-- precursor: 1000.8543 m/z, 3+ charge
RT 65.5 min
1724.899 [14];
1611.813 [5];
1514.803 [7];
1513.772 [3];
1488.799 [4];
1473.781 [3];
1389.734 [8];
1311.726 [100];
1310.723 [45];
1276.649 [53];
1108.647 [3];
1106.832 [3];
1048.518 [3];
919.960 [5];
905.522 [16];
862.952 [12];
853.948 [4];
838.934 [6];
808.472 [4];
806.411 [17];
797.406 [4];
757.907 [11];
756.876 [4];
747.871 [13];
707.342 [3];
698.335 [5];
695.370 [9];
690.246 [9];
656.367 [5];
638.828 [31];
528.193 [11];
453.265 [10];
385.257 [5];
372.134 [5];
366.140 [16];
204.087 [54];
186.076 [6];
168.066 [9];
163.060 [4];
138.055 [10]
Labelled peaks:
385.26 → y3
808.47 → y8
905.52 → y9
453.27 → y9 2+
1276.65 → y12
638.83 → y12 2+
1389.73 → y13
695.37 → y13 2+
1488.80 → y14
707.34 → b13 2+
756.88 → b14 2+
1611.81 → b15
806.41 → b15 2+
1724.90 → b16
862.95 → b16 2+
1048.52 → b19 2+
698.34 → b13-H2O 2+
747.87 → b14-H2O 2+
797.41 → b15-H2O 2+
853.95 → b16-H2O 2+
372.13 → int(PC(cam)N)
Putative peptide: ETVKPVEVEEGESVVLPC(cam)NPPPSAAPLR, 90%
Formula: C131H214N34O44S
Intensity explained: 42%
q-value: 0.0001
Order not fixed by the main ion series: E1-S13, P17-N19, P21-A25, P26-R28

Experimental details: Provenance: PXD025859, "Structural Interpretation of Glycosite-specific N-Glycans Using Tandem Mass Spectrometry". Sample conditions: organism: Mus musculus; material: brain; treatment: hexosaminidase. Proteins were proteolysed with trypsin. Which instrument and fragmentation? Orbitrap Fusion Lumos and HCD.